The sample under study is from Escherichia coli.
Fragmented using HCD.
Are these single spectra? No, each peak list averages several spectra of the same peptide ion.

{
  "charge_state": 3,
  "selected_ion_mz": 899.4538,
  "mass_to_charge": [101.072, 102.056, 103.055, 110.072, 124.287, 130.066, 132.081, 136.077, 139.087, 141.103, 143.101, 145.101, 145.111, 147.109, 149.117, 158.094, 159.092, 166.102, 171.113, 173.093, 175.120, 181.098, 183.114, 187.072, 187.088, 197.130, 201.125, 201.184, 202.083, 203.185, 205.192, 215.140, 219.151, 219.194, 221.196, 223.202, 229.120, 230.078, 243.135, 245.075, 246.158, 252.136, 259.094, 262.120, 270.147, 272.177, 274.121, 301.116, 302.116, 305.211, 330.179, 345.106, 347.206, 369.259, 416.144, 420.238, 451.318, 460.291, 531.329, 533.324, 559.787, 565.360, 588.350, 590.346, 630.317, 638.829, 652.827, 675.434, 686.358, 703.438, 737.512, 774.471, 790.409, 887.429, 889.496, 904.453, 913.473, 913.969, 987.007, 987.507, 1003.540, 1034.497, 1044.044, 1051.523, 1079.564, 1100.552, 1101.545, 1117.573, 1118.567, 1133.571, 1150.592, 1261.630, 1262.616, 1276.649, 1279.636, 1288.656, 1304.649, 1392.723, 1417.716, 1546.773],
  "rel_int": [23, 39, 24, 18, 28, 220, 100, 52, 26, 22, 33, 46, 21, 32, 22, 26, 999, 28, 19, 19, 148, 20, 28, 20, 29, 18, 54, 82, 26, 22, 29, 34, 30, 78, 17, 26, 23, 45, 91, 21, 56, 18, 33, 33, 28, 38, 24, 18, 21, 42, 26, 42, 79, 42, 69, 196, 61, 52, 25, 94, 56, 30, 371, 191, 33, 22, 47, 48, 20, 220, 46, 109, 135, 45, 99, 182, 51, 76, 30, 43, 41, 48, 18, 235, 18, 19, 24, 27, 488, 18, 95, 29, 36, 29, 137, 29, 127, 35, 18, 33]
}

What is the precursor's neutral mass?
2695.340 Da, where the mass equals 3 times (m/z − 1.00728).

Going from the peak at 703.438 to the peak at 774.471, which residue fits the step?
The gap is 71.033, which matches alanine (A), residue mass 71.037.

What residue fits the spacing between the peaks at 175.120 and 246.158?
Observed 71.038, residue mass 71.037, matched to alanine (A).

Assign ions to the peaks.
* 175.120 = y(1)
* 246.158 = y(2)
* 347.206 = y(3)
* 460.291 = y(4)
* 531.329 = y(5)
* 588.350 = y(6)
* 790.409 = y(8)
* 904.453 = y(9)
* 1051.523 = y(10)
* 1150.592 = y(11)
* 1279.636 = y(12)
* 1392.723 = y(13)
* 420.238 = b(1)
* 533.324 = b(2)
* 590.346 = b(3)
* 703.438 = b(4)
* 774.471 = b(5)
* 889.496 = b(6)
* 1003.540 = b(7)
* 1118.567 = b(8)
* 1304.649 = b(9)
* 1546.773 = b(11)
* 158.094 = y(1)-NH3
* 330.179 = y(3)-NH3
* 887.429 = y(9)-NH3
* 1034.497 = y(10)-NH3
* 1133.571 = y(11)-NH3
* 1261.630 = y(12)-H2O
* 1262.616 = y(12)-NH3
* 1100.552 = b(8)-H2O
* 1101.545 = b(8)-NH3
* 675.434 = a(4)
* 1276.649 = a(9)
* 145.101 = int TA-CO
* 171.113 = int LG
* 173.093 = int TA
* 187.072 = int AD
* 197.130 = int LT-H2O
* 201.125 = int EV-CO
* 202.083 = int NS
* 215.140 = int LT
* 229.120 = int EV
* 230.078 = int DN
* 243.135 = int IE
* 262.120 = int FN
* 274.121 = int DW-CO
* 301.116 = int ADN
* 302.116 = int DW
* 345.106 = int DND
* 416.144 = int ADND
* 102.056 = imm. E
* 159.092 = imm. W
* 305.211 = whole tag

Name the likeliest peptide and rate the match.
[iTRAQ8plex]-DLGIADNDWIEVFNSN[Deamidated]GALTAR
Posterior probability: 0.99

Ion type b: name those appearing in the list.
b1, b2, b3, b4, b5, b6, b7, b8, b9 and b11.

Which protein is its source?
Respiratory nitrate reductase 1 alpha chain (narG, P09152), residues 1127 to 1148.

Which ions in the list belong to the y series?
y1, y2, y3, y4, y5, y6, y8, y9, y10, y11, y12 and y13.

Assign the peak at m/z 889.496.
The ion at m/z 889.496 is b(6), corresponding to the first 6 residues (DLGIAD), charge 1+.